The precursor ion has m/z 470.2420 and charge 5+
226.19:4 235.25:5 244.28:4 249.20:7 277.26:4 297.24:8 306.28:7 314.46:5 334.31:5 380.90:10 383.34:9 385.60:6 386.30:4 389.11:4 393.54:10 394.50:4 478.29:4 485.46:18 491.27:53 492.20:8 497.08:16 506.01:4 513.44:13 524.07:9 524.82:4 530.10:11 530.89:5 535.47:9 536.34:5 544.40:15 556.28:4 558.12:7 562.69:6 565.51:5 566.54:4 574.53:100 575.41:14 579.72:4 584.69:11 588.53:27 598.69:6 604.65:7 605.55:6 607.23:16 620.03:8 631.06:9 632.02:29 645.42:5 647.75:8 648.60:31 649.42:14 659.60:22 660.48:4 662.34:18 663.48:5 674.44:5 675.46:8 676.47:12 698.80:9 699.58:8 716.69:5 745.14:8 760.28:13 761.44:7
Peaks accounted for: 631.06 [y_11++]; 659.60 [y_12++]; 745.14 [y_14++]; 497.08 [y_14+++]; 530.10 [y_15+++]; 645.42 [b_6]; 760.28 [b_7]; 380.90 [b_7++]; 544.40 [b_11++]; 556.28 [b_5-H2O]; 535.47 [b_11-H2O++]; 574.53 [y_10++ or b_5]; 761.44 [b_7 isotope]
Suggested sequence: TTHAYADVGNGISEHGLLNHLK (90%)
Chemical formula: C102H159N31O33; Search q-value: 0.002; From protein: Glycine dehydrogenase (decarboxylating) (gcvP, Q6MPZ6); Taxon: Bdellovibrio bacteriovorus; Precursor neutral mass: 2346.174 Da; Residues whose order the peaks leave open: T1-A6, G9-N10, I12-K22

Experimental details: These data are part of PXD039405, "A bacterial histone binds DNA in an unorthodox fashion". Experimental condition: organism: Bdellovibrio bacteriovorus; material: cells; extract: sucrose gradient top fraction (soluble cytosolic proteins); method: LTQ Orbitrap Velos, CID, 120 min stepped gradient. The sample was digested using trypsin. Frag. method: CID. Fragment m/z values are accurate only to about 0.5.